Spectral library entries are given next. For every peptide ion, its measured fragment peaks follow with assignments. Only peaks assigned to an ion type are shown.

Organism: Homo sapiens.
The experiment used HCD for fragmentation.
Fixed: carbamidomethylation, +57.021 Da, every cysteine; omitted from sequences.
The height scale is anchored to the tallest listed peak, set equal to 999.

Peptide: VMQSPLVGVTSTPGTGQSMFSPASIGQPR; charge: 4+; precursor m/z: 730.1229
<peaks>
120.082 Th / 238 (imm(F))
155.082 Th / 109 (internal PG)
203.122 Th / 169 (a2)
226.120 Th / 49 (internal QP)
231.117 Th / 63 (b2)
256.129 Th / 72 (internal TPG)
272.174 Th / 186 (y2)
359.176 Th / 59 (b3)
413.232 Th / 386 (y8^2)
441.210 Th / 82 (internal PGTGQ)
446.212 Th / 64 (b4)
456.752 Th / 186 (y9^2)
457.254 Th / 636 (y4)
570.338 Th / 82 (y5)
656.346 Th / 102 (b6)
657.370 Th / 500 (y6)
755.419 Th / 192 (b7)
812.440 Th / 225 (b8)
825.458 Th / 884 (y8)
850.419 Th / 87 (y17-H2O^2)
850.922 Th / 103 (y17-NH3^2)
859.426 Th / 773 (y17^2)
859.922 Th / 999 (y17^2 13C)
911.495 Th / 144 (b9)
912.501 Th / 465 (y9)
1059.565 Th / 327 (y10)
1190.609 Th / 70 (y11)
1277.626 Th / 72 (y12)
</peaks>
Match confidence: 99%